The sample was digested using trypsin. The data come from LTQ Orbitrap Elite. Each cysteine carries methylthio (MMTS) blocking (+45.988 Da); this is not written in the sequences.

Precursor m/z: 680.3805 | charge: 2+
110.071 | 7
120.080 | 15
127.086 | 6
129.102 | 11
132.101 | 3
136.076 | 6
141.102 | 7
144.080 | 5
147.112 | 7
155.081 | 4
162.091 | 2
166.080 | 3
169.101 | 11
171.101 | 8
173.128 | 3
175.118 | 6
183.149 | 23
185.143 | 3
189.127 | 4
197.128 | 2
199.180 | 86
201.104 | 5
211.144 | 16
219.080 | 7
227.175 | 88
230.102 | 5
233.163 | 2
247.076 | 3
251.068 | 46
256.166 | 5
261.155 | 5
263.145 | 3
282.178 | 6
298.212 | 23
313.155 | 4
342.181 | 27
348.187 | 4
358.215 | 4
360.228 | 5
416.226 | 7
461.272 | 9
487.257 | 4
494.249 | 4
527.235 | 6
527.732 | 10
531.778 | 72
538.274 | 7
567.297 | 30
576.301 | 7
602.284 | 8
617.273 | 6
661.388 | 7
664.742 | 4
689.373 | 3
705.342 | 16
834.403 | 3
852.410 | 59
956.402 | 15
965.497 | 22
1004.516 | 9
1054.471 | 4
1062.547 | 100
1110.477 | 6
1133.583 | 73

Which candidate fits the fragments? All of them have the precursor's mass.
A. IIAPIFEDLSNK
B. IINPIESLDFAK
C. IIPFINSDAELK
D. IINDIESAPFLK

Candidate A. Matched b and y ions per candidate: 14 for A, 4 for B, 4 for C and 4 for D.

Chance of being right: 0.99
Peak labels: 1062.547 is y9, 227.175 is b2, 199.180 is a2, 1133.583 is y10, 531.778 is y9^2, 852.410 is y7, 567.297 is y10^2, 298.212 is b3, 183.149 is int. PI-28, 965.497 is y8, 211.144 is int. PI, 705.342 is y6, 120.080 is Imm-F, 129.102 is y1-18, 461.272 is y4, 602.284 is int. PIFED, 576.301 is y5, 147.112 is y1, 261.155 is y2, 348.187 is y3, 487.257 is int. PIFE, 358.215 is int. PIF, 834.403 is y7-18